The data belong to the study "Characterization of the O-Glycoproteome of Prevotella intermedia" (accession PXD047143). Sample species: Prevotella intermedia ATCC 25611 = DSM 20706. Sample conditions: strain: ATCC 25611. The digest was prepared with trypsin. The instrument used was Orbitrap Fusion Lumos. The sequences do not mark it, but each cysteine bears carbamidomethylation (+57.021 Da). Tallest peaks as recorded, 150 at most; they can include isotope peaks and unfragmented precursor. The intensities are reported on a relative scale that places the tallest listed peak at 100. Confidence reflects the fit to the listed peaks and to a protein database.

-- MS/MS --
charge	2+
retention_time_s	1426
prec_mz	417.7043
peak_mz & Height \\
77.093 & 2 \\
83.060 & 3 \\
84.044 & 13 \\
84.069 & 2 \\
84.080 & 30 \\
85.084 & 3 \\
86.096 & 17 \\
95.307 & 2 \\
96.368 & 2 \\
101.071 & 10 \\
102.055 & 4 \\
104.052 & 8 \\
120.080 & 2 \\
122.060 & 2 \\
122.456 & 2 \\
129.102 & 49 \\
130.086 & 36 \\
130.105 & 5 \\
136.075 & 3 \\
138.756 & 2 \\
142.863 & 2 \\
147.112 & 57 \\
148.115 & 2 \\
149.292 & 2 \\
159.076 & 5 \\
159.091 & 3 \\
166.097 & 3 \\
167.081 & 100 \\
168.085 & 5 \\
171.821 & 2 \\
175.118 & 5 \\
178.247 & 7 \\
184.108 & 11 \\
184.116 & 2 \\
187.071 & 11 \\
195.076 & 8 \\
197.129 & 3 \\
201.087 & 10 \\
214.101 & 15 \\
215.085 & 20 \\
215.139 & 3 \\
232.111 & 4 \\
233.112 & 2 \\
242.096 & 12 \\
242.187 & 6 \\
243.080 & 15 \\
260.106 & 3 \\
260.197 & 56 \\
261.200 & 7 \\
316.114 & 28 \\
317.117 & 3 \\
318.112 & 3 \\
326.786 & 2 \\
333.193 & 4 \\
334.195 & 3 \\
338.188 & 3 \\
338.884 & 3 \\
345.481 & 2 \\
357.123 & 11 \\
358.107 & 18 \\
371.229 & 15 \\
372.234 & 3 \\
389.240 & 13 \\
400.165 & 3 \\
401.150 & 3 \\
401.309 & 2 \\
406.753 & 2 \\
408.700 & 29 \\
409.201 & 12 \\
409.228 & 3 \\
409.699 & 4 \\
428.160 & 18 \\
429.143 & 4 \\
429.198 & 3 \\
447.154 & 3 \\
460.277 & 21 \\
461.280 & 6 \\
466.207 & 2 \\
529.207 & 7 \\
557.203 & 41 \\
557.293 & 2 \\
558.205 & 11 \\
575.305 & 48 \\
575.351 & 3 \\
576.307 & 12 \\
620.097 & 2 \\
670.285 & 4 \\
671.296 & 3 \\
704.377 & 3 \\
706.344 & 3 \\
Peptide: QMDAELK
Certainty: secure
Mods: none
Molecular formula: C34H59N9O13S
Calculated mass: 833.3953 Da
Mass error: -1.5 ppm
Matched intensity: 72%
Backbone bonds with an ion: 6 of 6
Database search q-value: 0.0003
Protein match: DNA-directed RNA polymerase subunit beta (rpoB, A0A2D3LHQ5)
Protein positions: 1007-1013
Taxon: Prevotella intermedia
Neutral mass: 833.394 Da
Order taken from the database: none
Peak labels: 84.044 is imm E-H2O | 84.080 is imm K-NH3 | 85.084 is imm K-NH3 13C | 86.096 is imm L/I | 101.071 is a1 | 102.055 is imm E | 104.052 is imm M | 129.102 is y1-H2O | 130.086 is y1-NH3 | 130.105 is y1-H2O 13C | 147.112 is y1 | 148.115 is y1 13C | 159.076 is internal DA-CO | 187.071 is internal DA | 201.087 is internal AE | 232.111 is a2 | 242.096 is b2-H2O | 242.187 is y2-H2O | 243.080 is b2-NH3 | 260.106 is b2 | 260.197 is y2 | 261.200 is y2 13C | 316.114 is internal DAE | 317.117 is internal DAE 13C | 318.112 is internal MDA | 357.123 is b3-H2O | 358.107 is b3-NH3 | 371.229 is y3-H2O | 372.234 is y3-H2O 13C | 389.240 is y3 | 408.700 is p-H2O(2+) | 409.201 is p-H2O(2+) 13C | 409.699 is p-H2O(2+) 13C2 | 428.160 is b4-H2O | 429.143 is b4-NH3 | 429.198 is internal DAEL | 447.154 is internal MDAE | 460.277 is y4 | 461.280 is y4 13C | 557.203 is b5-H2O | 557.293 is y5-H2O | 558.205 is b5-H2O 13C | 575.305 is y5 | 576.307 is y5 13C | 670.285 is b6-H2O | 706.344 is y6